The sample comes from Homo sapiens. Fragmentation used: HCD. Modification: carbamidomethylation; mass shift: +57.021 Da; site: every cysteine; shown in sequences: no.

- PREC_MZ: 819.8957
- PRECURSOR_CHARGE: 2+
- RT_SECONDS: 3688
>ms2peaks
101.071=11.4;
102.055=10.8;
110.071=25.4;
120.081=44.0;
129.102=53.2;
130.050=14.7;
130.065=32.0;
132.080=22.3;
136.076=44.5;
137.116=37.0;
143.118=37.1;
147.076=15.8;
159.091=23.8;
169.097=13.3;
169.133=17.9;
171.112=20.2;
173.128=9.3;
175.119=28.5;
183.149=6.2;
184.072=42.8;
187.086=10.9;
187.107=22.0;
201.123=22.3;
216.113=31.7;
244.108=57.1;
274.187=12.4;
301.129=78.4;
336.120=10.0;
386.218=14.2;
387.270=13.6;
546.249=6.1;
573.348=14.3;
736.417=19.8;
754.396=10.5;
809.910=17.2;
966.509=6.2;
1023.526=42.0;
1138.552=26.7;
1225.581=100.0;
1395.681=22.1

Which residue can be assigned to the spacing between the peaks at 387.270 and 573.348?
Delta = 186.078; match: tryptophan (W) (residue mass 186.079).

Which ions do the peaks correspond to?
1225.581,y10
301.129,b3
244.108,b2
136.076,imm. Y
1023.526,y8
143.118,int GI-CO
216.113,a2
175.119,y1
1138.552,y9
159.091,imm. W
201.123,int IS
1395.681,y12
171.112,int GI
736.417,y5
573.348,y4
387.270,y3
274.187,y2
102.055,imm. E
173.128,int IS-CO
966.509,y7

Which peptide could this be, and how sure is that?
GWGISDGTEYWIVR 99%

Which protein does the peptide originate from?
Cathepsin Z (CTSZ, Q9UBR2), residues 247 to 260.

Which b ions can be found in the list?
b2 and b3.